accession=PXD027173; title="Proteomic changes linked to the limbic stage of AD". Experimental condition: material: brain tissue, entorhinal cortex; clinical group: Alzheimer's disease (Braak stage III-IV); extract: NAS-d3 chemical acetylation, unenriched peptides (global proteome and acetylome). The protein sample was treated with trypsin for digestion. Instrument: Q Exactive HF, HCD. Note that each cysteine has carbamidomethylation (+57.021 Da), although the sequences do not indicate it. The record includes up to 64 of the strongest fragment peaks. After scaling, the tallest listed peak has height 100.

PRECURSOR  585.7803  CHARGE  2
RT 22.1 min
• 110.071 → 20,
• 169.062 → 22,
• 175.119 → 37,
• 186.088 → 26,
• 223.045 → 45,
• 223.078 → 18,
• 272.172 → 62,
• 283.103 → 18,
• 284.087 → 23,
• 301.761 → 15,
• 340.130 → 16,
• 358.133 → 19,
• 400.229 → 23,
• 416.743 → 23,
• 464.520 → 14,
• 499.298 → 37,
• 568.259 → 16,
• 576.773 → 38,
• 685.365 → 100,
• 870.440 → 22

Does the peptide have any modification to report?
Negative.

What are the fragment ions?
175.119 (y1 +R), 272.172 (y2 +P), 400.229 (y3 +Q), 499.298 (y4 +V), 685.365 (y6 +GE), 870.440 (y8 +GQ), 186.088 (b2 +QG), 358.133 (b4 +DG), 169.062 (b2-NH3), 283.103 (b3-H2O), 284.087 (b3-NH3), 340.130 (b4-H2O), 576.773 (precursor-H2O++)

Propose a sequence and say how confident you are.
QGDGQGEVQPR, probability 99%